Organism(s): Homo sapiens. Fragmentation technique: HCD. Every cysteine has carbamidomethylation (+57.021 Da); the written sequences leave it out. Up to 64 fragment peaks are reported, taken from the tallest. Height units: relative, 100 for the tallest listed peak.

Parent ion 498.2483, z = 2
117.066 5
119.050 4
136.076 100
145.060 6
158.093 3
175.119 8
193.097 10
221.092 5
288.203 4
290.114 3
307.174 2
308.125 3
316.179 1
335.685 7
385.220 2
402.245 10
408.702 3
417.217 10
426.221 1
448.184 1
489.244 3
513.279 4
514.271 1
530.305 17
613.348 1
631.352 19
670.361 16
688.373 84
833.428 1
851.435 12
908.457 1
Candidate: SGYGTQNIR
Confidence: very strong
Alternative assignments: none in contention
Calculated mass: 994.4832 Da; Cleavages seen: 8 of 8; Taxon: Homo sapiens; Neutral mass: 994.482 Da
Identified fragments: 136.08 is Imm-Y, 688.37 is y(6), 631.35 is y(5), 530.31 is y(4), 670.36 is y(6)-H2O, 851.44 is y(7), 193.10 is GY-CO internal, 417.22 is y(7)-H2O++, 402.25 is y(3), 175.12 is y(1), 335.69 is y(6)-H2O++, 145.06 is b(2), 221.09 is GY internal, 117.07 is a(2), 513.28 is y(4)-NH3, 288.20 is y(2), 290.11 is b(3)-H2O, 308.13 is b(3), 489.24 is precursor-H2O++, 158.09 is y(1)-NH3, 385.22 is y(3)-NH3, 307.17 is y(5)-H2O++, 908.46 is y(8), 426.22 is y(7)++, 833.43 is y(7)-H2O, 316.18 is y(5)++, 448.18 is b(5)-H2O